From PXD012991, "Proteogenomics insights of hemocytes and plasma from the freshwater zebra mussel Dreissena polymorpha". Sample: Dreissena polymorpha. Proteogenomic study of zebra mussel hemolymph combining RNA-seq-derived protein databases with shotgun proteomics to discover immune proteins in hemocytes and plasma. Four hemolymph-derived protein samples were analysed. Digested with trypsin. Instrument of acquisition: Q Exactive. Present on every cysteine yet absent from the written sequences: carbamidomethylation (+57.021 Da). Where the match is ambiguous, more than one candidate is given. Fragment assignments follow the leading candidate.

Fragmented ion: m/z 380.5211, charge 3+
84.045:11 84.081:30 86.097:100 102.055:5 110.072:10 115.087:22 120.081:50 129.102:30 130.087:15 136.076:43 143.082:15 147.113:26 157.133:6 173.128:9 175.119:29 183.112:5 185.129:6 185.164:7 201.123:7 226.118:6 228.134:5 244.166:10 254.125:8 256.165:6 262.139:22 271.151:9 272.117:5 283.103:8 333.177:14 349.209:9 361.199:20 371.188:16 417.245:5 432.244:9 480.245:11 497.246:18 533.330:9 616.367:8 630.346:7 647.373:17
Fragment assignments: y1 +K 147.113, y2 +D 262.139, y3 +A 333.177, y4 +F 480.245, b2 +NR 271.151, b4 +PE 497.246, y1-H2O 129.102, y1-NH3 130.087, b2-NH3 254.125, imm E-H2O 84.045, imm K-NH3 84.081, imm E 102.055, imm F 120.081, imm Y 136.076
Ranked matches:
- NRPEYFADK, 99%
Chemical formula: C51H74N14O16
Theoretical neutral mass: 1138.5407 Da
Share of listed intensity explained: 45%
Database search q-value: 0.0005
Taxon: Dreissena polymorpha
Precursor neutral mass: 1138.541 Da